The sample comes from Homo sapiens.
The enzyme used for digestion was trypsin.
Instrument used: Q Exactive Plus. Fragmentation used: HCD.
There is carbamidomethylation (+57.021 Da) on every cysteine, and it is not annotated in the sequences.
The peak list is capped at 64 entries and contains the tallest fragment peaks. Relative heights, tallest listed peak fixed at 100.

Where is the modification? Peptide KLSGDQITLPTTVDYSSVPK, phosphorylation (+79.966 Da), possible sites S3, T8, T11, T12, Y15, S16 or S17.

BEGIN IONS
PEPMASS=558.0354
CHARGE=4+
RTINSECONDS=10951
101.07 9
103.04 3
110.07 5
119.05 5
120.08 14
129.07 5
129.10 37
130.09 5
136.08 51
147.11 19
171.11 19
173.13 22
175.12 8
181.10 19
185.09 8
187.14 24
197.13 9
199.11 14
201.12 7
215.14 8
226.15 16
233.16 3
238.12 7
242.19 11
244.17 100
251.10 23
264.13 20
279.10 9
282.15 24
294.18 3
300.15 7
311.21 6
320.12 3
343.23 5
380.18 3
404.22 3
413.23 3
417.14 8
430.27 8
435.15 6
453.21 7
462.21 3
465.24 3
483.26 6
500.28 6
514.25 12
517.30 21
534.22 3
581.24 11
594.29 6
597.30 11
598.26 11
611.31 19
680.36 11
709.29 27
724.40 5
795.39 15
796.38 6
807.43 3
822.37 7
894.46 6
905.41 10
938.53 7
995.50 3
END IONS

Modification at S3 explains b5 at 581.24, b6 at 709.29 and b7 at 822.37; modification at T8 does not. For b5 at 581.24, y11^2+ at 597.30 and b6 at 709.29, S3 gives a match and placement on T11 gives none. b5 at 581.24, y11^2+ at 597.30 and b6 at 709.29 can be matched with the modification on S3, but not with it on T12. The residue carrying it is S3: KLS(ph)GDQITLPTTVDYSSVPK.

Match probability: 90%
Ions assigned:
  101.07 immonium Q
  129.10 y1-H2O
  130.09 y1-NH3
  136.08 immonium Y
  147.11 y1
  171.11 internal PT-CO
  173.13 internal TV-CO
  181.10 internal PT-H2O
  187.14 internal IT-CO
  197.13 internal VP
  199.11 internal PT
  201.12 internal TV
  215.14 internal IT
  226.15 y2-H2O
  242.19 b2
  244.17 y2
  251.10 internal YS
  279.10 internal DY
  282.15 internal PTT-H2O
  300.15 internal PTT
  311.21 b3-H3PO4
  343.23 y3
  413.23 b8-H3PO4^2+
  430.27 y4
  453.21 b8-H2O^2+
  462.21 b8^2+
  483.26 b5-H3PO4
  514.25 internal PTTVD
  517.30 y5
  581.24 b5
  597.30 y11^2+
  611.31 b6-H3PO4
  680.36 y6
  709.29 b6
  724.40 b7-H3PO4
  795.39 y7
  822.37 b7
  894.46 y8
  905.41 b8-H2O
  938.53 b9-H3PO4
  995.50 y9